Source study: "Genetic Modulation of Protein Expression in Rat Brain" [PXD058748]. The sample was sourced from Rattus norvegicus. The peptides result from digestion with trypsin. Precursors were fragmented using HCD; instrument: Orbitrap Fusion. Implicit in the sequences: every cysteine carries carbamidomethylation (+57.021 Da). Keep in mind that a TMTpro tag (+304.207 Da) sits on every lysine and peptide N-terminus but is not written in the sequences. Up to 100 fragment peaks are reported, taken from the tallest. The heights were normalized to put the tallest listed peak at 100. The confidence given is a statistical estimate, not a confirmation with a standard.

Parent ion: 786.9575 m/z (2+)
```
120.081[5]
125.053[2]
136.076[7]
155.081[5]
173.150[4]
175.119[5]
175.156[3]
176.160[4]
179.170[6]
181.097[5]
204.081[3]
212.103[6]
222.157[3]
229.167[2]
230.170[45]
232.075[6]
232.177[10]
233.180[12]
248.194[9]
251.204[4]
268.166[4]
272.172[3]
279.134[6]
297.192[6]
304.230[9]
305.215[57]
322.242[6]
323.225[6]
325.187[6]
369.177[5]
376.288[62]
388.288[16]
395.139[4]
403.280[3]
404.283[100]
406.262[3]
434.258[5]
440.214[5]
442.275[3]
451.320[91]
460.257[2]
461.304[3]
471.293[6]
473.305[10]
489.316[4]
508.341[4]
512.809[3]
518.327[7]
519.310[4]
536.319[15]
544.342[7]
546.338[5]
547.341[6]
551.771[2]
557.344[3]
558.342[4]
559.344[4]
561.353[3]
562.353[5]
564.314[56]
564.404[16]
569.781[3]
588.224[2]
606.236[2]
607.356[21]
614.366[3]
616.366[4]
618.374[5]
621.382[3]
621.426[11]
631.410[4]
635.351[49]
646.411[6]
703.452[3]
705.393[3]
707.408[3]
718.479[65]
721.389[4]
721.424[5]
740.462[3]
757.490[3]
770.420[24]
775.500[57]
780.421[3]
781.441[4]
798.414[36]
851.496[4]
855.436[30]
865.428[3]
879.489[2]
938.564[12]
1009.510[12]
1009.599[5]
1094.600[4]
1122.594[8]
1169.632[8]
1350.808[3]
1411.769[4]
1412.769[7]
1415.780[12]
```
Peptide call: VCAYGPGLK
Match probability: 99%
Modifications: only the fixed ones
Molecular formula: C59[13C]14H119N13[15N]4O18S
Precursor mass error: +0.9 ppm
Matched intensity: 68%
Protein's organism: Rattus norvegicus
Observed mass: 1571.900 Da
Residues the ladder does not order: none
Marked peaks:
404.283 → b1
451.320 → y1
718.479 → y4
376.288 → a1
775.500 → y5
305.215 → tag ion
564.314 → b2
635.351 → b3
798.414 → b4
855.436 → b5
770.420 → a4
607.356 → a3
564.404 → y2
536.319 → a2
938.564 → y6
1009.510 → b7
621.426 → y3
1169.632 → y8
1122.594 → b8
136.076 → Y immonium
212.103 → internal GPG
232.075 → internal CA
325.187 → internal GPGL
1009.599 → y7
155.081 → internal GP
395.139 → internal CAY
1094.600 → a8
268.166 → internal PGL
204.081 → internal CA-CO